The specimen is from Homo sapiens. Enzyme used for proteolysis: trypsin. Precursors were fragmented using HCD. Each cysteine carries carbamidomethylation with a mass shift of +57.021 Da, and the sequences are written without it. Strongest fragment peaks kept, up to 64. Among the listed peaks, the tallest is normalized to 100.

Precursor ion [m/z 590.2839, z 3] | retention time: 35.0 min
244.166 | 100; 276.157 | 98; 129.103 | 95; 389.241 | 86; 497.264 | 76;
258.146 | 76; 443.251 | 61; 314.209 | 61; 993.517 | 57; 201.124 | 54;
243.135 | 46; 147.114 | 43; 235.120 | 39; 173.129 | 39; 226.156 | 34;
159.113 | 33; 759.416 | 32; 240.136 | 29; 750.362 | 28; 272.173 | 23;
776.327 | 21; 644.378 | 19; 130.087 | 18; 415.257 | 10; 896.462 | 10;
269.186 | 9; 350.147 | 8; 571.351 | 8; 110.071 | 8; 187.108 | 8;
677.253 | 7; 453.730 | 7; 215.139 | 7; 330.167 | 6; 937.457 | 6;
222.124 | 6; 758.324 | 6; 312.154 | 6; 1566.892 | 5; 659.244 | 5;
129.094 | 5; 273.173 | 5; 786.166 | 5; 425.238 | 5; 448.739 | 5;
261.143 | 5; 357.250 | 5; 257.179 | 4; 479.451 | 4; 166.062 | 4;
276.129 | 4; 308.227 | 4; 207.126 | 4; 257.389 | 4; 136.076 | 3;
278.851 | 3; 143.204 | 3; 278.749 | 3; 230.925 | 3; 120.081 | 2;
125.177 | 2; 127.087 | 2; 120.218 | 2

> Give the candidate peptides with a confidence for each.
KEN[Deamidated]CGSVPHDTWLPK
Confidence: high, 99%
Close rivals: none

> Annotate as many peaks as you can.
147.114 is y(1), 244.166 is y(2), 357.250 is y(3), 272.173 is y(4) 2+, 644.378 is y(5), 759.416 is y(6), 896.462 is y(7), 448.739 is y(7) 2+, 993.517 is y(8), 497.264 is y(8) 2+, 258.146 is b(2), 677.253 is b(6), 776.327 is b(7), 129.103 is y(1)-H2O, 130.087 is y(1)-NH3, 226.156 is y(2)-H2O, 240.136 is b(2)-H2O, 659.244 is b(6)-H2O, 758.324 is b(7)-H2O, 350.147 is internal PHD, 750.362 is internal PHDTWL, 110.071 is imm H